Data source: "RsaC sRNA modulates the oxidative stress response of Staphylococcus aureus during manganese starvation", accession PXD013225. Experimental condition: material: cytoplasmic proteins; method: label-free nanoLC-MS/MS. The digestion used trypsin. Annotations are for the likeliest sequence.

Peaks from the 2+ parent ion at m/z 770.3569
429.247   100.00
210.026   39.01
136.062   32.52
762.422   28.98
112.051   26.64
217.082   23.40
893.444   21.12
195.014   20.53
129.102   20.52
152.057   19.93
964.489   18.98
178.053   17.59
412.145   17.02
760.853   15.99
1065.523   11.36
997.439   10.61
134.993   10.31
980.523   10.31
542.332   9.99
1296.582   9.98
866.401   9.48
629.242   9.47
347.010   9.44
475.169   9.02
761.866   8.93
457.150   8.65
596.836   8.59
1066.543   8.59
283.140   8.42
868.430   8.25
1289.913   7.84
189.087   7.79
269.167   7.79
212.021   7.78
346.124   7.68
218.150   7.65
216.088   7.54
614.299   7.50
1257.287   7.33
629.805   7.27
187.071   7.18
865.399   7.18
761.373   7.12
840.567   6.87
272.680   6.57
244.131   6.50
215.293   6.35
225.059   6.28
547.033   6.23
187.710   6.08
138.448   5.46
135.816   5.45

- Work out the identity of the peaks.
  y2 = 218.15 | y4 = 429.25 | y5 = 542.33 | y7 = 762.42 | y8 = 893.44 | y9 = 964.49 | b2 = 217.08 | b3 = 346.12 | b4 = 475.17 | y1-H2O = 129.10 | b4-H2O = 457.15 | b6-H2O = 629.24 | a2 = 189.09 | internal PNA = 283.14

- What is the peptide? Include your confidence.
  TDEETAMGYIPNAK
Confidence: 99%

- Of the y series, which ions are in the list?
  y2, y4, y5, y7, y8 and y9.

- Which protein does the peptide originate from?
  Rhodanese-like domain protein (NCTC7878_03664, A0A166N385), residues 26 to 39 (shared; other genes: 5).

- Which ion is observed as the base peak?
  Peak at m/z 429.247, assigned y4: the last 4 residues (PNAK), charge 1+.